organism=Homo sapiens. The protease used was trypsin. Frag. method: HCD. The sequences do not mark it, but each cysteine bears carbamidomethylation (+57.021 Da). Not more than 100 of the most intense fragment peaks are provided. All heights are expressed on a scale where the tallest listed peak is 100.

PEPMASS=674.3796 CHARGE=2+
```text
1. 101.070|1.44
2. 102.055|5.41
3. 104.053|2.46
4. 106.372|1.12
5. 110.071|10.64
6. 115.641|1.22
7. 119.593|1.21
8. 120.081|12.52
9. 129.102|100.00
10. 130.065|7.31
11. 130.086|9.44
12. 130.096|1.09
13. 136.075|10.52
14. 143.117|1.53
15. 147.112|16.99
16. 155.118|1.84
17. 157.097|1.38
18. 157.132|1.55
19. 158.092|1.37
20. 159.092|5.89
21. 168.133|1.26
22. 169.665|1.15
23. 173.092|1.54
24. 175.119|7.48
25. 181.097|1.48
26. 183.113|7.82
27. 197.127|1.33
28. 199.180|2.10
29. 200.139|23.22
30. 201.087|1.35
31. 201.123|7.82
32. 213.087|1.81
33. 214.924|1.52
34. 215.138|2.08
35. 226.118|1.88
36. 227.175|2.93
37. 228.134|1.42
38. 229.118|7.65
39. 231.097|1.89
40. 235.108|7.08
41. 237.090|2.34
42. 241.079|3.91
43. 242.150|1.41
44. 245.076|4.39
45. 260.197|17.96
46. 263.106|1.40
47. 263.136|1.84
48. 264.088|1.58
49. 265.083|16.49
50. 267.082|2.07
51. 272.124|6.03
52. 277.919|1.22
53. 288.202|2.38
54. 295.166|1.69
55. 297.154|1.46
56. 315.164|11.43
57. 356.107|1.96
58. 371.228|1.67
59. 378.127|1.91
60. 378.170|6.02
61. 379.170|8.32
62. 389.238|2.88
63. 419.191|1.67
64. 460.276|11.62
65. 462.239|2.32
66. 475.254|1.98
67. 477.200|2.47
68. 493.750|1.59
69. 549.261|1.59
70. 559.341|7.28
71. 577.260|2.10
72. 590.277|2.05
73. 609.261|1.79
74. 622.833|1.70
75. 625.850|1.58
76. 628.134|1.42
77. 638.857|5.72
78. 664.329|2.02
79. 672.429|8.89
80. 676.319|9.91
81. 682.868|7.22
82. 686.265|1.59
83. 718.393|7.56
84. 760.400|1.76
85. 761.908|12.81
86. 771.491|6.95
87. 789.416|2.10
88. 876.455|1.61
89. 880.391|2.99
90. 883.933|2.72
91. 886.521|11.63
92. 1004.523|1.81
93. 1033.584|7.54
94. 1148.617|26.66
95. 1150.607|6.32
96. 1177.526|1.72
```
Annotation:
m/z 147.112: y1
m/z 260.197: y2
m/z 389.238: y3
m/z 460.276: y4
m/z 559.341: y5
m/z 672.429: y6
m/z 771.491: y7
m/z 886.521: y8
m/z 1033.584: y9
m/z 1148.617: y10
m/z 638.857: y11^2
m/z 200.139: b2
m/z 315.164: b3
m/z 462.239: b4
m/z 577.260: b5
m/z 676.319: b6
m/z 789.416: b7
m/z 129.102: y1-H2O
m/z 130.086: y1-NH3
m/z 371.228: y3-H2O
m/z 183.113: b2-NH3
m/z 297.154: b3-H2O
m/z 549.261: a5
m/z 378.127: int. DFD
m/z 475.254: int. FDVL
m/z 477.200: int. DFDV
m/z 102.055: immonium E
m/z 120.081: immonium F
Sequence: AKDFDVLVAELK
Confidence: 99%
Elemental formula: C62H102N14O19 | Calculated monoisotopic mass: 1346.7446 Da | Precursor error: +0.1 ppm | Explained intensity: 58% | Backbone bonds with an ion: 11 of 11 | Residues the ladder does not order: none